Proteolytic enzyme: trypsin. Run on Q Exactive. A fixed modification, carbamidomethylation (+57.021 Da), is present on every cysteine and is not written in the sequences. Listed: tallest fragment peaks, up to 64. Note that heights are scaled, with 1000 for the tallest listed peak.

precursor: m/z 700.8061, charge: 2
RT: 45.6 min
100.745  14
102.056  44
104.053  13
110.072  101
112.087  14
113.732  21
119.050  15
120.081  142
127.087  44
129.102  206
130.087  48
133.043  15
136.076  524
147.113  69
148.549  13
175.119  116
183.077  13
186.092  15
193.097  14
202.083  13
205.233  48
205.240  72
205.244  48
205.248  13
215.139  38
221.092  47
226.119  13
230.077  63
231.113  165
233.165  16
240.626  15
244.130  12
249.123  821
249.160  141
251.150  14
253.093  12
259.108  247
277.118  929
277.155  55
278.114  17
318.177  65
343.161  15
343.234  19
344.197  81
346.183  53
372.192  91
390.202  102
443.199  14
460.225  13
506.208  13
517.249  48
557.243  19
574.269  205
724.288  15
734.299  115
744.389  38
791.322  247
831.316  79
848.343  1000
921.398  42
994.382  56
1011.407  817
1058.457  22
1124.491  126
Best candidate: EFIYGGCGGNGNR - high
Modifications: only the fixed ones
Calculated mass: 1399.5939 Da
Matched intensity: 81%
Cleavages seen: 10 of 12
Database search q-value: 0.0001
Neutral mass: 1399.598 Da
Assignments: 102.06: a1 | 112.09: imm. R-NH3 | 120.08: imm. F | 133.04: imm. C(cam) | 136.08: imm. Y | 175.12: y1 | 193.10: YG-CO internal | 221.09: YG internal | 249.12: a2 | 249.16: IY-CO internal | 259.11: b2-H2O | 277.12: b2 | 277.16: IY internal | 278.11: YGG internal | 346.18: y3 | 372.19: b3-H2O | 390.20: b3 | 443.20: y4-NH3 | 460.23: y4 | 506.21: y10^2 | 517.25: y5 | 557.24: y6-NH3 | 574.27: y6 | 734.30: y7 | 791.32: y8 | 831.32: y9-NH3 | 848.34: y9 | 994.38: y10-NH3 | 1011.41: y10 | 1124.49: y11